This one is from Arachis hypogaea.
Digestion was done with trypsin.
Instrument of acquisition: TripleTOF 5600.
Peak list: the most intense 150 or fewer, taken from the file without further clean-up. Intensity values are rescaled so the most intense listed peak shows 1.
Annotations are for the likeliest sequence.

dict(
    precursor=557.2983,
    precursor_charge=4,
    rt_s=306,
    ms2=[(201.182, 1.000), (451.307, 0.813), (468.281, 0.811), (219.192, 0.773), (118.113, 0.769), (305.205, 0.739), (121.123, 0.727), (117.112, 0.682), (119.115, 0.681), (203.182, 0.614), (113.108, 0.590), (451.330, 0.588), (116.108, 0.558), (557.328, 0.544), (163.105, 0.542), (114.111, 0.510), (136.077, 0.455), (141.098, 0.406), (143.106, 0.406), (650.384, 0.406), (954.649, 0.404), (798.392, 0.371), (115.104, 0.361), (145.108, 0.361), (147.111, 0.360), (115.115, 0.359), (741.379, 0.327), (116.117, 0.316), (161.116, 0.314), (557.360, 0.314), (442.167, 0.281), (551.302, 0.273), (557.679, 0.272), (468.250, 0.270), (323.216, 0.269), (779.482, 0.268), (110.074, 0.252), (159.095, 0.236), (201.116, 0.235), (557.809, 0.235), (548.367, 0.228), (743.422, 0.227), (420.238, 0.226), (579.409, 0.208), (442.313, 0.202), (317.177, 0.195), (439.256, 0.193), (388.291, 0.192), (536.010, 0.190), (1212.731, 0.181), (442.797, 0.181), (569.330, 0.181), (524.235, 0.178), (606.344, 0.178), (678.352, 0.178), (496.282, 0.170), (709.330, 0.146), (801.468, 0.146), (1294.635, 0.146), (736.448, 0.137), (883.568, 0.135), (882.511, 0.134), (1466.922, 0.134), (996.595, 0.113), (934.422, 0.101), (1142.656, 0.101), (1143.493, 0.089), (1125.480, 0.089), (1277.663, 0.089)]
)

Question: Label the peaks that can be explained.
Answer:
ion	m/z
y2²⁺	442.313
y3	954.649
y5	1212.731
y6²⁺	650.384
y8²⁺	743.422
b1	468.281
b2	569.330
b4	741.379
b5	798.392
b8	1143.493
b2-H2O	551.302
b8-H2O	1125.480
immonium Y	136.077
reporter ion	113.108
reporter ion	114.111
reporter ion	115.104
reporter ion	115.115
reporter ion	116.108
reporter ion	116.117
reporter ion	117.112
reporter ion	118.113
reporter ion	119.115
reporter ion	121.123

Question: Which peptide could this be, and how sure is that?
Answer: [iTRAQ8plex]-YTGDGESEEAK[iTRAQ8plex]K[iTRAQ8plex]
Confidence: very strong

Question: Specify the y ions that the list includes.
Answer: y2, y3, y5, y6 and y8.

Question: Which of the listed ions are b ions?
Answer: b1, b2, b4, b5 and b8.

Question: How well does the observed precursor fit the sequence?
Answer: Referenced to the computed m/z of 557.3059, the error is -13.6 ppm.

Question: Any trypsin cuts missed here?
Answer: 1, C-terminal to K11.